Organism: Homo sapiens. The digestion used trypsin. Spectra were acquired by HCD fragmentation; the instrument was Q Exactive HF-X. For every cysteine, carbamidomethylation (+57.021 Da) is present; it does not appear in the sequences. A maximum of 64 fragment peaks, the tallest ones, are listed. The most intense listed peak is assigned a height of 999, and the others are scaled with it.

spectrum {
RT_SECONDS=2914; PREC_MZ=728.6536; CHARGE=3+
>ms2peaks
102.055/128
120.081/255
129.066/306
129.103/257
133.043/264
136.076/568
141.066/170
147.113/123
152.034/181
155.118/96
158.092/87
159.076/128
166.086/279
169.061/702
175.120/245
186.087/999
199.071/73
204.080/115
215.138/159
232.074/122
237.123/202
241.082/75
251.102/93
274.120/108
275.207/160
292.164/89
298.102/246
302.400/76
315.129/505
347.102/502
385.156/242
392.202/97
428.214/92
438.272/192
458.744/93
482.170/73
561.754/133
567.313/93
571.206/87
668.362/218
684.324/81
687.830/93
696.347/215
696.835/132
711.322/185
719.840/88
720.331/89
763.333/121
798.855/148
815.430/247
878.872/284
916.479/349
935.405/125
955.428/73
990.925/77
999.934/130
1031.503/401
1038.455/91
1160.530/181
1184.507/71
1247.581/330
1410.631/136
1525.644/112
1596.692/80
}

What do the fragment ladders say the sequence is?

With a charge of 3+, the precursor at m/z 728.6536 amounts to 2182.939 Da as a neutral molecule.

Stepping through the y ions from the C-terminus, beginning from water plus a proton (19.018):
y1 147.113: +128.095 = K
y2 275.207: +128.094 = K
y3 438.272: +163.065 = Y
y4 567.313: +129.041 = E
y5 668.362: +101.049 = T
y6 815.430: +147.068 = F
y7 916.479: +101.049 = T
y8 1031.503: +115.024 = perhaps D
y9 1160.530: +129.027 = E
y10 1247.581: +87.051 = S
y11 1410.631: +163.050 = Y
y12 1525.644: +115.013 = D
y13 1596.692: +71.048 = A
From the end of the y ladder to the whole peptide (MH+): 587.25 = a gap, not read here

b series, N-terminal end first, starting from the mass of a proton (1.007):
b2 186.087: +185.080 = a gap (could be A + N, or G + Q, in either order)
b3 315.129: +129.042 = E
b4 428.214: +113.085 = L/I

Between the cleavages of b 428.214 and y 1596.692, by the precursor mass: 160.05 = C(+57.02)

The steps fix [gap 185.080]ELCADYSE[gap 115.024]TFTEYKK, where a mass stands for residues that they leave open. Any L could be I.

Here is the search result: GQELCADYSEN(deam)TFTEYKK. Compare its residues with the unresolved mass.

- GQ: calculated 185.080, observed 185.080
- N(deam): calculated 115.027, observed 115.024
The peptide's calculated mass is 2182.936 Da.

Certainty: 99%
Ion assignments: y1 147.113, y2 275.207, y3 438.272, y4 567.313, y5 668.362, y6 815.430, y7 916.479, y7++ 458.744, y8 1031.503, y9 1160.530, y10 1247.581, y11 1410.631, y12 1525.644, y12++ 763.333, y13 1596.692, y13++ 798.855, y14++ 878.872, y15++ 935.405, y16++ 999.934, b2 186.087, b3 315.129, b4 428.214, y1-H2O 129.103, y16-H2O++ 990.925, b2-NH3 169.061, b3-NH3 298.102, a2 158.092, internal CA-CO 204.080, internal CA 232.074, internal YS 251.102, internal LC 274.120, internal YK 292.164, internal CAD 347.102, E immonium 102.055, F immonium 120.081, C(cam) immonium 133.043, Y immonium 136.076